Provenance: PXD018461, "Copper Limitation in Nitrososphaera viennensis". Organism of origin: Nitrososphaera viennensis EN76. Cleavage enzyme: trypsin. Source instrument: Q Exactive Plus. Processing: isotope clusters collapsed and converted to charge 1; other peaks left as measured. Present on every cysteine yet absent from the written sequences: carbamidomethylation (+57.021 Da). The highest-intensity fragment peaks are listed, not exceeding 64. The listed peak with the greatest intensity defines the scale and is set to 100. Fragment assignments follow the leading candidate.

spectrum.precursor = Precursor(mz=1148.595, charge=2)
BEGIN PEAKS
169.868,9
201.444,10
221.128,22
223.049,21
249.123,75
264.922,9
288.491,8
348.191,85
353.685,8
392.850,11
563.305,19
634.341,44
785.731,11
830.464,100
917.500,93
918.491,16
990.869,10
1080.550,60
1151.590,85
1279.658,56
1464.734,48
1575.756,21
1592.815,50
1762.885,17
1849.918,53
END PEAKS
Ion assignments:
830.46  y8
917.50  y9
1151.59  y11
348.19  b3
249.12  b2
1080.55  y10
1279.66  y12
1849.92  y18
1592.82  y15
1464.73  y14
634.34  y6
221.13  a2
1575.76  y15-NH3
563.31  y5
1762.89  y17
Interpretation: TFVVSGIQNAQAYSPVASSEIK
Match probability: 0.99
Modifications: none
Elemental formula: C102H162N26O34
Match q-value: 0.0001
Source protein: Uncharacterized protein (NVIE_013090, A0A060HG03)
Position in protein: 119-140
Measured neutral mass: 2295.175 Da